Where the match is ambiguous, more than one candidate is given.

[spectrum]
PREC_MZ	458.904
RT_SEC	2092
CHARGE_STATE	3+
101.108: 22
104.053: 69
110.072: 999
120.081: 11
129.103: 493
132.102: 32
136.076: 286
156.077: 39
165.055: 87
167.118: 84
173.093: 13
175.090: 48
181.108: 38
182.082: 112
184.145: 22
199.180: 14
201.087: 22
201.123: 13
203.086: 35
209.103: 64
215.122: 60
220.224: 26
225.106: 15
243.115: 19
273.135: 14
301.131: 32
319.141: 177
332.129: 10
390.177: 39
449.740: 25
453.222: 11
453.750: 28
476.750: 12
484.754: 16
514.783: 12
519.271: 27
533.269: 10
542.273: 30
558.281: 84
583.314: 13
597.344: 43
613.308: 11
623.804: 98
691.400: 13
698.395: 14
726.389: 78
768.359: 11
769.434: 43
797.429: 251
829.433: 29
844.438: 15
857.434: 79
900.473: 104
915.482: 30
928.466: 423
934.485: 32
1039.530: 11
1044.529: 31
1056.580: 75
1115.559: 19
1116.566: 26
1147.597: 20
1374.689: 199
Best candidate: KMAEANRALAHY (high, 99%)
PTMs: none
Matched intensity: 54%
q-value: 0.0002
Protein: Small ribosomal subunit protein uS7m (MRPS7, Q9Y2R9)
Protein's organism: Homo sapiens
Measured neutral mass: 1373.690 Da
Stretches of unproven order: N6-L9
Fragment ions: H immonium at 110.072 | Y immonium at 136.076 | prec at 1374.689 | y2 at 319.141 | y1 at 182.082 | y11²⁺ at 623.804 | y10²⁺ at 558.281 | b10 at 1056.580 | M immonium at 104.053 | internal AH at 209.103 | internal MA-CO at 175.090 | y3 at 390.177 | internal AH-CO at 181.108 | internal MA at 203.086 | y2-H2O at 301.131 | y9 at 1044.529 | y8 at 915.482 | y10 13C at 1116.566 | a1 at 101.108 | internal AE at 201.087 | b2-NH3 at 243.115 | y10 at 1115.559 | b9-NH3²⁺ at 484.754 | y7 at 844.438 | internal AE-CO at 173.093 | b10-NH3 at 1039.530 | prec-NH3³⁺ at 453.222 | internal MAE at 332.129

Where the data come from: The sample under study is from Homo sapiens. Conditions of this sample: extract: MHC class I immunoprecipitated peptides. These peptides were analyzed without prior protease digestion. Instrument used: orbitrap.